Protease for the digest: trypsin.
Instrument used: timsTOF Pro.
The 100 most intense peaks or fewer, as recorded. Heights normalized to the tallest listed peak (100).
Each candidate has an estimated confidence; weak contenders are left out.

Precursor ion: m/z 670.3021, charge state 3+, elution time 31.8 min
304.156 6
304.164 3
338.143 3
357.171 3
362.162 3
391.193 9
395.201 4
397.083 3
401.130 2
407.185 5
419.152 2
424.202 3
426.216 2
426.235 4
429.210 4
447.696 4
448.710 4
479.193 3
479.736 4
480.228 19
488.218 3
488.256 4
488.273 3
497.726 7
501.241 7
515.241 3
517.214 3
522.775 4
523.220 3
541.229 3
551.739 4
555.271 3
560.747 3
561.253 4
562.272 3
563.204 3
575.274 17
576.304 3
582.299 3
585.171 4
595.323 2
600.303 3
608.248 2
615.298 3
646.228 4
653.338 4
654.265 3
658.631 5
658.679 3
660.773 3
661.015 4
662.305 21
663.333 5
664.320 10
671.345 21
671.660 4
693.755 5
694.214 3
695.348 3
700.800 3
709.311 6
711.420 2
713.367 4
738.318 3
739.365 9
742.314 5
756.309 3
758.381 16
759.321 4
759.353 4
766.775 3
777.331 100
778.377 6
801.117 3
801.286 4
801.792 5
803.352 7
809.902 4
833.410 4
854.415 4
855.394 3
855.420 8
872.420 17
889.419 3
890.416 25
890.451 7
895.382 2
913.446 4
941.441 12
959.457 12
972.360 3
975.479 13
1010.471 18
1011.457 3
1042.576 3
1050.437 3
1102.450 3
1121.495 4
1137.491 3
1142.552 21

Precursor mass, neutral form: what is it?
2007.884 Da = 3 × (m/z − 1.00728).

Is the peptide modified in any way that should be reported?
Yes, report carbamidomethylation on C10.

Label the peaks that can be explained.
304.164	y2
391.193	y3
395.201	internal HAVS
480.228	b9++
488.256	y4
501.241	b4
517.214	y9-NH3++
551.739	b10-NH3++
575.274	y5
653.338	b6-H2O
660.773	y12-H2O++
662.305	y6
709.311	b13-NH3++
758.381	b7
759.321	y7-H2O
777.331	y7
854.415	b8-H2O
855.394	b8-NH3
872.420	b8
890.416	y8
941.441	b9-H2O
959.457	b9
1050.437	y9
1102.450	b10-NH3
1137.491	y10

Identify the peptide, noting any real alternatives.
SLYHAVSNSC[+57.0215]IDSSPSER - secure, 98%